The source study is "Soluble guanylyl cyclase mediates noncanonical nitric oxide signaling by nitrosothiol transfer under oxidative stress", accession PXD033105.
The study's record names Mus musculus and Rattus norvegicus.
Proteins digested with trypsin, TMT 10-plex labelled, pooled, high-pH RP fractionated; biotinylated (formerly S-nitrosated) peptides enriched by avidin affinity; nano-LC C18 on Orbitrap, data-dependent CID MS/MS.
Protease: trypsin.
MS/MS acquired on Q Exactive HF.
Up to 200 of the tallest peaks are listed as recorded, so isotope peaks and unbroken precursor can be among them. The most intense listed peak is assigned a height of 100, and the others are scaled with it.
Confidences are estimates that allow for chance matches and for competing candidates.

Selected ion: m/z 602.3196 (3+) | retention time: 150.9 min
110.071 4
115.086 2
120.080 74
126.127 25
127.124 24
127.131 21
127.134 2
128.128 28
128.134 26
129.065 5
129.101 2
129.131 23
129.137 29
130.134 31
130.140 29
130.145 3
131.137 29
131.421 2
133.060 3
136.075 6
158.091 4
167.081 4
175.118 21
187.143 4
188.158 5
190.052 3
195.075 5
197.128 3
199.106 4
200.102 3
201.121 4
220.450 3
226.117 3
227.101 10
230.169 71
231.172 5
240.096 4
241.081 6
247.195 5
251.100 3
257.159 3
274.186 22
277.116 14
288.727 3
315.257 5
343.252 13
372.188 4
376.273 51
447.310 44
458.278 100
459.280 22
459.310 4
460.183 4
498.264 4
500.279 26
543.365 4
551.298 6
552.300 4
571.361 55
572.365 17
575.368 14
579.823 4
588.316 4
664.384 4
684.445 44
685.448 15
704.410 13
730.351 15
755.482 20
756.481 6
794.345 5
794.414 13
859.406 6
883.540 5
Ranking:
  [TMT6plex]-LDLIAQQM[Oxidation]M[Oxidation]PEVR (very high)
PTMs: a TMT 6/10/11-plex tag on the N-terminus, oxidation on M8 and oxidation on M9 | Formula: C74[13C]4H134N19[15N]O24S2 | Monoisotopic mass: 1803.9426 Da | Precursor mass error: -3.1 ppm | Matched intensity: 69% | Neutral mass: 1803.937 Da | Stretches of unproven order: P10-E11
Ion assignments: 126.13 tag reporter, 127.12 tag reporter, 127.13 tag reporter, 127.13 tag reporter, 128.13 tag reporter, 128.13 tag reporter, 129.13 tag reporter, 129.14 tag reporter, 130.13 tag reporter, 130.14 tag reporter, 130.15 tag reporter, 131.14 tag reporter, 158.09 y(1)-NH3+, 175.12 y(1)+, 199.11 int(PE-CO), 200.10 int(AQ), 227.10 int(PE), 230.17 intact tag, 231.17 intact tag isotope, 257.16 y(2)-NH3+, 274.19 y(2)+, 315.26 a(1)+, 343.25 b(1)+, 458.28 b(2)+, 459.28 b(2)+ isotope, 500.28 y(4)+, 543.37 a(3)+, 571.36 b(3)+, 572.37 b(3)+ isotope, 684.45 b(4)+, 685.45 b(4)+ isotope, 730.35 y(6)-CH4SO+, 755.48 b(5)+, 756.48 b(5)+ isotope, 794.35 y(6)+, 883.54 b(6)+